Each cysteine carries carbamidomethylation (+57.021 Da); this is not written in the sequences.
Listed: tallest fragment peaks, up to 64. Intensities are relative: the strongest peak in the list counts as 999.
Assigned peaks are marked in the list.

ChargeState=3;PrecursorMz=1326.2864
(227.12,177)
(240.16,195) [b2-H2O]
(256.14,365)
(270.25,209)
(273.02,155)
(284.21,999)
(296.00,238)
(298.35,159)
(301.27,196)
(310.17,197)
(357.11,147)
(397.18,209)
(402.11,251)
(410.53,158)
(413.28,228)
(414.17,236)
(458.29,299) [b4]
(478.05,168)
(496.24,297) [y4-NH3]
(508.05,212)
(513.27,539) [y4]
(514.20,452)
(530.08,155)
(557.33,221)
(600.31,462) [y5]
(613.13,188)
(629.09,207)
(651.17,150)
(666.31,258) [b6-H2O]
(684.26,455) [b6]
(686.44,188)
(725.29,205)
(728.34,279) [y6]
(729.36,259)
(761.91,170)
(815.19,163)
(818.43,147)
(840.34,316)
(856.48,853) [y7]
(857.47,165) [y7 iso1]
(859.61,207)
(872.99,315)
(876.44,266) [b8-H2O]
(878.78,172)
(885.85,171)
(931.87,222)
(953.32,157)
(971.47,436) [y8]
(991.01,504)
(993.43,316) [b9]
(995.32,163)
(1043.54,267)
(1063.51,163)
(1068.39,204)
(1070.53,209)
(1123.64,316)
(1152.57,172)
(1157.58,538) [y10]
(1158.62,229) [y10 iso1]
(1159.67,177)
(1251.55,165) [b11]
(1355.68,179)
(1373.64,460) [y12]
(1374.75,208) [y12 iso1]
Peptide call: EKEAPEPLVEEGSQGPEGESQPWLTDDADQQSPLQR
Probability correct: 90%
Theoretical neutral mass: 3975.8246 Da | Mass error: +3.2 ppm | Backbone bonds with an ion: 11 of 35 | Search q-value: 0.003 | Measured neutral mass: 3975.837 Da | Residues the ladder does not order: E1-A4, P5-E6, P7-V9, G12-L24, T25-D26, D27-A28, P33-R36

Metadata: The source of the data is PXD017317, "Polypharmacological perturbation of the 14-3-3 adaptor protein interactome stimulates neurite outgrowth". Sampled organism(s): Rattus norvegicus. Sample conditions: material: cortical neuron lysate; time: 7 days in vitro; extract: GST-14-3-3 epsilon pull-down. The protease used was trypsin. Mass spectrometer used: Orbitrap Fusion. Fragment m/z values are accurate only to about 0.5.